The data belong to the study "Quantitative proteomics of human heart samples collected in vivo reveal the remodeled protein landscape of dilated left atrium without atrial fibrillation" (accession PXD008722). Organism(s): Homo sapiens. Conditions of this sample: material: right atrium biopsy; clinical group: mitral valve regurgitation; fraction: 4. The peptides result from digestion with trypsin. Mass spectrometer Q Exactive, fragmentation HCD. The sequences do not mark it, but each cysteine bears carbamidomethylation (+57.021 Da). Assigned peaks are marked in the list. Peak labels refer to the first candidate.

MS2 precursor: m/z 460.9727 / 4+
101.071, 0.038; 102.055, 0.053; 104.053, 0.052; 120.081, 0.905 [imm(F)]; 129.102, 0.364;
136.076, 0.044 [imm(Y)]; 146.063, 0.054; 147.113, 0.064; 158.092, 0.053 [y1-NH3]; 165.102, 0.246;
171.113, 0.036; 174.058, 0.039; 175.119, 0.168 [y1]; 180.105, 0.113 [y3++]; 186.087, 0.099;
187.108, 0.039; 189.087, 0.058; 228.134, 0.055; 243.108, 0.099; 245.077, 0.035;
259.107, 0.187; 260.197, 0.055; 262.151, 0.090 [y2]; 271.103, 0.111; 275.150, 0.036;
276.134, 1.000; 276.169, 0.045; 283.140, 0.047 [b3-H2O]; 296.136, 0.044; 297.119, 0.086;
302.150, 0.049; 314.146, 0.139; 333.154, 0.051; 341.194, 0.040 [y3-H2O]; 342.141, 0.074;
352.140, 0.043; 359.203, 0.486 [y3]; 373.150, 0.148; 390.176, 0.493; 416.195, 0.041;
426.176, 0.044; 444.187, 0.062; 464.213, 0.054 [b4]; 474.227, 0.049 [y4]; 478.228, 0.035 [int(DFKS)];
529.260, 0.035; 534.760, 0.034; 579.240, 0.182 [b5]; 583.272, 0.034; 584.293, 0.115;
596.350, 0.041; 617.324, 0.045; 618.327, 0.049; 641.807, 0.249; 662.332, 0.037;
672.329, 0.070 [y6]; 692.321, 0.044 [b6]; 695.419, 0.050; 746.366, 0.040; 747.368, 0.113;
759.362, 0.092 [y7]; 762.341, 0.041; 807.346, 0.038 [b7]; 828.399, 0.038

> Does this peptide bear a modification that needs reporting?
None.

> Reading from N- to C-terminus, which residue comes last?
Arginine, i.e. R.

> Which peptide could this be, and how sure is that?
DGKYDLDFKSPTDPSR, probability 99%

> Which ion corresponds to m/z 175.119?
Ion: y1. m/z: 175.119. Corresponds to the last residue (R), charge 1+.

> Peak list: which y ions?
y1, y2, y3, y4, y6 and y7.

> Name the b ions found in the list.
b4, b5, b6 and b7.

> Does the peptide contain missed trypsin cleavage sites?
Missed after K3 and K9; count 2.